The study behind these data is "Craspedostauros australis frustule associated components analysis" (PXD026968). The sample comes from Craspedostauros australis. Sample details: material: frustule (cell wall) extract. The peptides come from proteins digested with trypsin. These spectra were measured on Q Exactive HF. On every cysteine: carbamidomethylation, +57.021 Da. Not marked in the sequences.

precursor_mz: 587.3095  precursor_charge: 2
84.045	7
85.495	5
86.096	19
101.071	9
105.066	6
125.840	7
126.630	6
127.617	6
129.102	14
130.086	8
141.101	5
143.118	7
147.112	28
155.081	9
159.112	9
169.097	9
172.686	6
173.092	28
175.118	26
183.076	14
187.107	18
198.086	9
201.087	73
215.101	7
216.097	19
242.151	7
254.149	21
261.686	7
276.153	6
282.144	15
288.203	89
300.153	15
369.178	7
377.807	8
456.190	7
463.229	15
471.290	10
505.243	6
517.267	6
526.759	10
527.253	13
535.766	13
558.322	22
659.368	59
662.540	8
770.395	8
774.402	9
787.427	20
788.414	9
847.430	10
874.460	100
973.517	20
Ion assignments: y1+ +K 147.112 | y5+ 471.290 | y6+ +S 558.322 | y7+ +T 659.368 | y8+ +Q 787.427 | y9+ +S 874.460 | y10+ +V 973.517 | b2+ +EA 201.087 | b3+ +V 300.153 | y1-H2O+ 129.102 | y1-NH3+ 130.086 | y8-NH3+ 770.395 | b2-H2O+ 183.076 | b3-H2O+ 282.144 | b4-H2O+ 369.178 | a2+ 173.092 | internal-GP 155.081 | internal-VS-CO 159.112 | internal-VS-H2O 169.097 | internal-VS 187.107 | internal-SQ-H2O 198.086 | internal-SQ 216.097 | imm. E-H2O 84.045 | imm. L/I 86.096 | imm. Q 101.071
What it could be:
- EAVSQTSGGPIK	firm
Mods: none
Formula: C49H84N14O19
Precursor error: +0.6 ppm
Share of listed intensity explained: 63%
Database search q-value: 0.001
Species: Craspedostauros australis
Observed mass: 1172.604 Da
Residues whose order the peaks leave open: E1-A2, G8-I11